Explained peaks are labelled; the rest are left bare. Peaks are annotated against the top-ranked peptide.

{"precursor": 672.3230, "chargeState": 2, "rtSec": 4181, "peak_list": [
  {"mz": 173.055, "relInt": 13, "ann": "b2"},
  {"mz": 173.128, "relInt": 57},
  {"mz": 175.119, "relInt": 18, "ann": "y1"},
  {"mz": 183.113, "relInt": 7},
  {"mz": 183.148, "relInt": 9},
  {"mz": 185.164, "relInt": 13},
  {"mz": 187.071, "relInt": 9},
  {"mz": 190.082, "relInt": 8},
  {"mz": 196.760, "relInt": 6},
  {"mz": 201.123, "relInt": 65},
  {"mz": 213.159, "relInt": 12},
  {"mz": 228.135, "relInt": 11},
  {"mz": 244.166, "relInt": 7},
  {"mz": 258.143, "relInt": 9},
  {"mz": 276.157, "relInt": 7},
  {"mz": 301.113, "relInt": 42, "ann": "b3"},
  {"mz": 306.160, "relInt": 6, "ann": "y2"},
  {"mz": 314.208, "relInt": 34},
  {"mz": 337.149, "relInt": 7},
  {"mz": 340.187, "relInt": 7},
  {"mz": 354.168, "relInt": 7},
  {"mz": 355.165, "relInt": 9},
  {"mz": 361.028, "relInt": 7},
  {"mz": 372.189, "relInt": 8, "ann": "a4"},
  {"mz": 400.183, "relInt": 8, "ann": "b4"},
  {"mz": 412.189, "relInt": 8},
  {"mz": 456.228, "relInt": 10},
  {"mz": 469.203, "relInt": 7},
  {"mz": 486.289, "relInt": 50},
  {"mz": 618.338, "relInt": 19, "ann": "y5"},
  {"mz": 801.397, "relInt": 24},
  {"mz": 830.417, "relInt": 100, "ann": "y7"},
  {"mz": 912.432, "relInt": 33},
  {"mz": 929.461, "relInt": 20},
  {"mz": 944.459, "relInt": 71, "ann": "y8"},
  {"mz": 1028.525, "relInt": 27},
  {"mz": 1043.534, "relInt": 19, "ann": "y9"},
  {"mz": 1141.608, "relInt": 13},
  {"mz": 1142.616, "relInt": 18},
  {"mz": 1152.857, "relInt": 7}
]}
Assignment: GDQVNPDQAIMR
P(correct): 99%
Formula: C54H90N18O20S | Error: +1.1 ppm | Cleavages seen: 7 of 11 | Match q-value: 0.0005 | Species: Aquifex aeolicus | Termini: one end was not made by the enzyme | Order not shown by the fragments: G1-D2, P6-D7, Q8-I10

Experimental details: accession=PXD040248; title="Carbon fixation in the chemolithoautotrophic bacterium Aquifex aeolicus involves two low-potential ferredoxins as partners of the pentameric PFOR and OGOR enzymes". Origin (species): Aquifex aeolicus. Protein cleavage by trypsin. Spectra were acquired by HCD fragmentation; the instrument was Q Exactive.